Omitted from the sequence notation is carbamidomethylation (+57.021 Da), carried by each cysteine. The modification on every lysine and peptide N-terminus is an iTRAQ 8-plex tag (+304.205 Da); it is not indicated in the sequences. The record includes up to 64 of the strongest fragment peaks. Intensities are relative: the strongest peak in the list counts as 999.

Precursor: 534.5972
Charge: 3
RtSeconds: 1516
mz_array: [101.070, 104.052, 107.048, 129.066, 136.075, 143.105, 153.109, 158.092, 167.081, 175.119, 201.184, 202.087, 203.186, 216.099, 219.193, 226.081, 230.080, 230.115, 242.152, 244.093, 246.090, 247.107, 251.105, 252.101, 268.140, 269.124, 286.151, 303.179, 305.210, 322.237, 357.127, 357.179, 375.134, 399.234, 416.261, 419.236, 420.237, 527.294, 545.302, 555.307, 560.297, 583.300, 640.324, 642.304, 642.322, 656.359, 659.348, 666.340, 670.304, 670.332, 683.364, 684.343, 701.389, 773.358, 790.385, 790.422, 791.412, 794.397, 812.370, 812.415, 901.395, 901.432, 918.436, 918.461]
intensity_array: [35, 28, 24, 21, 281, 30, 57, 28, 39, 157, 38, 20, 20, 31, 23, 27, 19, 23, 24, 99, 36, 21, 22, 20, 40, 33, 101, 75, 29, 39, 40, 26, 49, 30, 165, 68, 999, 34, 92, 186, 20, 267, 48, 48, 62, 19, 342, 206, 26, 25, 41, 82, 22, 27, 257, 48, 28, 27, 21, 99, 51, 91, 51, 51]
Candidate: DYTQMNELQR [99%]
PTMs: only the fixed ones
Chemical formula: C60[13C]7H108N19[15N]O23S
Monoisotopic mass: 1600.7822 Da
Intensity explained: 80%
Protein match: Glutathione peroxidase (GPX1, A0ABI7ZUJ8)
Location: 57-66
Protein's organism: Felis catus
Neutral mass: 1600.770 Da
Order not fixed by the main ion series: none
Marked peaks:
175.119,y1
303.179,y2
416.261,y3
545.302,y4
659.348,y5
790.385,y6
918.436,y7
420.237,b1
583.300,b2
684.343,b3
812.415,b4
158.092,y1-NH3
286.151,y2-NH3
399.234,y3-NH3
527.294,y4-H2O
642.322,y5-NH3
773.358,y6-NH3
901.432,y7-NH3
666.340,b3-H2O
794.397,b4-H2O
555.307,a2
656.359,a3
216.099,int(NE-CO)
226.081,int(NE-H2O)
230.115,int(TQ)
242.152,int(LQ)
244.093,int(NE)
246.090,int(MN)
375.134,int(MNE)
101.070,Imm-Q
104.052,Imm-M
136.075,Imm-Y
305.210,tag ion

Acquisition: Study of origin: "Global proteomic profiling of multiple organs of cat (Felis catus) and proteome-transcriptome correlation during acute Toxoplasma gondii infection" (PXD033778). Species of origin: Felis catus. Sample conditions: time: 7 days post-infection. The sample was digested using trypsin. These spectra were measured on TripleTOF 5600.